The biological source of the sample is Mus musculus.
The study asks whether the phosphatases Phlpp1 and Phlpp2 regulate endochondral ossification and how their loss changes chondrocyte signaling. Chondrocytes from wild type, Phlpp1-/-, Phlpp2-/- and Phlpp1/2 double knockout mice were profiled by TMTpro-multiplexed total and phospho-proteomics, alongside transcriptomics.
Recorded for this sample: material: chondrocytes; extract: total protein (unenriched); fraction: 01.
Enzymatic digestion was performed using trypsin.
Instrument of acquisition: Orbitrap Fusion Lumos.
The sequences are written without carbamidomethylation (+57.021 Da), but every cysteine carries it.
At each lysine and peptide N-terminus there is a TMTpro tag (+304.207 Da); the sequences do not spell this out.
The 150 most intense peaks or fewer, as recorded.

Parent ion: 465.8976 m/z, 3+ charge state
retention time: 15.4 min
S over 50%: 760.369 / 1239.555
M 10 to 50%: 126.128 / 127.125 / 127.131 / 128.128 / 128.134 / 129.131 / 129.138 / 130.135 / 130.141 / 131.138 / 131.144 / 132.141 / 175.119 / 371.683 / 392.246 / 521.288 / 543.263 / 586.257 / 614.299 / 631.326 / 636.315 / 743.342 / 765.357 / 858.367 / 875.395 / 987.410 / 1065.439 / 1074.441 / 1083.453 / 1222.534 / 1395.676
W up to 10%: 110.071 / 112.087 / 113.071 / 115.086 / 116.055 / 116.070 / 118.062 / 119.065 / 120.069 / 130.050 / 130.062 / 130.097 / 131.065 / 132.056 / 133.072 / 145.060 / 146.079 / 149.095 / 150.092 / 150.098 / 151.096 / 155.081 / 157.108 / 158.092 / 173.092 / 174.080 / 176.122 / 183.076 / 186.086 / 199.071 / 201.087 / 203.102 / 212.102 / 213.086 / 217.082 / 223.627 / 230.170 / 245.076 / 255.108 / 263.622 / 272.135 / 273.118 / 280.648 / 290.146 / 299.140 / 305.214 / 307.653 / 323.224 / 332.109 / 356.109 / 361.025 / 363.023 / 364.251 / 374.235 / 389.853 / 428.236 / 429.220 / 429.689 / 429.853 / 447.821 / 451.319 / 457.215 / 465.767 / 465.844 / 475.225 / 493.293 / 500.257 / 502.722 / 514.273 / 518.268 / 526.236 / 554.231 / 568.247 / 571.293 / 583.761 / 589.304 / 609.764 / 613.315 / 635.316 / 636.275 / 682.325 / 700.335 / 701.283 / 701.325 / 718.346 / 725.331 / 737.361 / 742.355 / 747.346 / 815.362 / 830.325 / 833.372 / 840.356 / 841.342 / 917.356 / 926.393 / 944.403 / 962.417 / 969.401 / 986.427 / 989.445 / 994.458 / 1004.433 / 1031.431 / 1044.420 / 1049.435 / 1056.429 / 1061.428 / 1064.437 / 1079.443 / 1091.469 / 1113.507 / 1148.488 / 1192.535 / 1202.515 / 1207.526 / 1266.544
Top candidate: SEDEANRDR
Estimated confidence: 0.99
Modified residues: only the fixed ones | Molecular formula: C48[13C]7H91N17[15N]2O23 | Calculated monoisotopic mass: 1394.6711 Da | Precursor error: -0.1 ppm | Order taken from the database: none
Peaks accounted for:
imm R-NH3	112.087
reporter ion	126.128
reporter ion	127.125
reporter ion	127.131
reporter ion	128.128
reporter ion	128.134
reporter ion	129.131
reporter ion	129.138
reporter ion	130.135
reporter ion	130.141
reporter ion	131.138
reporter ion	131.144
reporter ion	132.141
y1-H2O	157.108
y1-NH3	158.092
EA-CO internal	173.092
y1	175.119
y1 M+1	176.122
EA-H2O internal	183.076
AN internal	186.086
EA internal	201.087
ED-CO internal	217.082
y3++	223.627
ED internal	245.076
y2-H2O	272.135
y2-NH3	273.118
y4++	280.648
y2	290.146
intact tag	305.214
y5-NH3++	307.653
a1	364.251
y6-H2O++	371.683
b1	392.246
y3-H2O	428.236
y3-NH3	429.220
y7-NH3++	429.689
ANRD internal	457.215
a2	493.293
y8++	502.722
b2	521.288
y4-NH3	543.263
y5-H2O	613.315
y5-NH3	614.299
y5	631.326
b3	636.315
a4	737.361
y6-H2O	742.355
y6-NH3	743.342
b4-H2O	747.346
y6	760.369
b4	765.357
y7-NH3	858.367
y7	875.395
y8-H2O	986.427
y8-NH3	987.410
y8	1004.433
precursor	1395.676